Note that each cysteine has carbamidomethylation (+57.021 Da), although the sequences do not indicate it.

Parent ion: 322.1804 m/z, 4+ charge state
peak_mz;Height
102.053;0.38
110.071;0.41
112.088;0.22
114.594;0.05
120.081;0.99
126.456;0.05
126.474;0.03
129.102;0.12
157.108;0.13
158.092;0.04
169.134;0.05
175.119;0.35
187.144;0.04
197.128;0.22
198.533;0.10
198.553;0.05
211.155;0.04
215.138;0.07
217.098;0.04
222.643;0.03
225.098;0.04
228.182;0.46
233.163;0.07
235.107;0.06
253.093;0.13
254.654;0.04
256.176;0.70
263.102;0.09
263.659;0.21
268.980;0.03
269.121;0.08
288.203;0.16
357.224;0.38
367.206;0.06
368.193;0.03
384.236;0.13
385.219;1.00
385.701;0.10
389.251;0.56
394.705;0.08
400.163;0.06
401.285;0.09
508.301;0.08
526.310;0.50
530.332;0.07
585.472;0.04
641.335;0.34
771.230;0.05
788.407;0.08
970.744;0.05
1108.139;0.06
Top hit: RVEIFDHTIR
Probability: 99%
Modified residues: none
Formula: C57H92N18O16
Calculated mass: 1284.6939 Da
Error: -1.1 ppm
Share of listed intensity explained: 83%
Bonds covered: 8 of 9
Source protein: GA4 desaturase (SMACR_01528, A0A8S8ZZE0)
Location: 160-169
Observed mass: 1284.692 Da
What each peak is: {"110.071": "imm. H", "112.088": "imm. R-NH3", "120.081": "imm. F", "157.108": "y_1-H2O", "158.092": "y_1-NH3", "175.119": "y_1", "187.144": "internal TI-CO", "197.128": "internal TI-H2O", "215.138": "internal TI", "225.098": "internal DH-CO", "228.182": "a_2", "235.107": "internal FD-CO", "253.093": "internal DH", "254.654": "y_4-H2O++", "256.176": "b_2", "263.102": "internal FD", "263.659": "y_4++", "288.203": "y_2", "357.224": "a_3", "367.206": "b_3-H2O", "368.193": "b_3-NH3", "385.219": "b_3", "385.701": "y_6-H2O++", "389.251": "y_3", "394.705": "y_6++", "400.163": "internal FDH", "508.301": "y_4-H2O", "526.310": "y_4", "641.335": "y_5", "788.407": "y_6"}

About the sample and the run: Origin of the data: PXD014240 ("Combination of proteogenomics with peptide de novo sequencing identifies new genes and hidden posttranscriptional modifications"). This one is from Sordaria macrospora. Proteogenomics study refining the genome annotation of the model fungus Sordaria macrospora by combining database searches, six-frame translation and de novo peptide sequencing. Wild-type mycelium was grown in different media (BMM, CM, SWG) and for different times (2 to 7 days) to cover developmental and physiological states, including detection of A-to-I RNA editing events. Digestion of the proteins employed trypsin.